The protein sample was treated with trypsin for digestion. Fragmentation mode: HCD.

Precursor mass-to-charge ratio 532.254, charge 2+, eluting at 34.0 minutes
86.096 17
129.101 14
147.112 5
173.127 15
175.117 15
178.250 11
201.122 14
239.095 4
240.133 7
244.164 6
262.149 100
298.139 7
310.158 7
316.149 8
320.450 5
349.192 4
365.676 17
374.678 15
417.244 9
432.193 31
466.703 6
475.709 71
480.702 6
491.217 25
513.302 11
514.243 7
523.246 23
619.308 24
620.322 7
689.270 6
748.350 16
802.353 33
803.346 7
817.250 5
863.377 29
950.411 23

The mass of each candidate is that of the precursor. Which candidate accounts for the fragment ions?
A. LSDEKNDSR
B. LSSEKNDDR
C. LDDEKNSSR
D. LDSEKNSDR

A; LSDEKNDSR. Count of matched b and y ions: 14 for A, 6 for B, 5 for C and 9 for D.

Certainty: 0.99
Peak identities: y2 (262.149) | y8 2+ (475.709) | b7 (802.353) | y7 2+ (432.193) | y7 (863.377) | y4 (491.217) | y5 (619.308) | y8 (950.411) | p-H2O 2+ (523.246) | y6-H2O 2+ (365.676) | imm L/I (86.096) | y6 (748.350) | y1 (175.117) | y6 2+ (374.678) | a2 (173.127) | b2 (201.122) | b3 (316.149) | y5 2+ (310.158) | b3-H2O (298.139) | y8-H2O 2+ (466.703)